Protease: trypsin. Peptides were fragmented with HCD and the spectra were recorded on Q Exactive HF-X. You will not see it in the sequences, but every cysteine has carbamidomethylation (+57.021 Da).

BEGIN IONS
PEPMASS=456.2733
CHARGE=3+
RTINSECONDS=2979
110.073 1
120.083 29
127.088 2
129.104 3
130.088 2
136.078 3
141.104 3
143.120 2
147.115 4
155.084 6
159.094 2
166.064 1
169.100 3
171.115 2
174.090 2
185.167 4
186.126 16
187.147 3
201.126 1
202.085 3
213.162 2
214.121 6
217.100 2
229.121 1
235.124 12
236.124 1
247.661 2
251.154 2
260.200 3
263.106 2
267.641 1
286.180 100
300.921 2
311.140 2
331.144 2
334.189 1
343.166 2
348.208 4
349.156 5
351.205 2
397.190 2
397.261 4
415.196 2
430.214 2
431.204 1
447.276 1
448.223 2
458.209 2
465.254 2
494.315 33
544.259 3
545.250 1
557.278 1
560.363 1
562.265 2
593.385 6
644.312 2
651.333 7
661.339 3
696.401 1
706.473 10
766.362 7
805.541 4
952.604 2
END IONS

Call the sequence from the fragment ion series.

Precursor record: m/z 456.2733 | charge 3+ | neutral mass 1365.798 Da.

y series (read from the C-terminus; start 19.018, water plus a proton):
y1 147.115: +128.097 = K
y2 260.200: +113.085 = L/I
y3 397.261: +137.061 = H
y4 494.315: +97.054 = P
y5 593.385: +99.070 = V
y6 706.473: +113.088 = L/I
y7 805.541: +99.068 = V
y8 952.604: +147.063 = F
Step from the last y ion to MH+: 414.20 = an unassigned stretch

b series read N-terminus first; origin at a proton (1.007):
b2 214.121: +213.114 = a gap that could be G + R, or N + V
b4 415.196: +201.075 = a gap that could be N + S
b5 562.265: +147.069 = F
b6 661.339: +99.074 = V

Partial sequence: {213.114}{201.075}FVLVPHLK. Leu and Ile weigh the same, so both are written L.

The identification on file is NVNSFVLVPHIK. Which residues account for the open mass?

- NV: calculated 213.111, observed 213.114
- NS: calculated 201.075, observed 201.075
Calculated mass 1365.777 Da; observed 1365.798 Da.

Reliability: 99%
Matched peaks: 110.073: imm(H); 120.083: imm(F); 129.104: y1-H2O; 130.088: y1-NH3; 147.115: y1; 186.126: a2; 214.121: b2; 247.661: y4 2+; 260.200: y2; 311.140: b3-NH3; 331.144: int(NSF-H2O); 348.208: int(PHI); 349.156: int(NSF); 397.190: b4-H2O; 397.261: y3; 415.196: b4; 447.276: int(LVPH); 448.223: int(VNSF); 494.315: y4; 544.259: b5-H2O; 562.265: b5; 593.385: y5; 644.312: b6-NH3; 661.339: b6; 706.473: y6; 805.541: y7; 952.604: y8
Likely co-fragmented peptide: FDWNGFK, 2+, precursor 457.22. Ions: 263.106: b2; 351.205: y3; 465.254: y4; 651.333: y5; 766.362: y6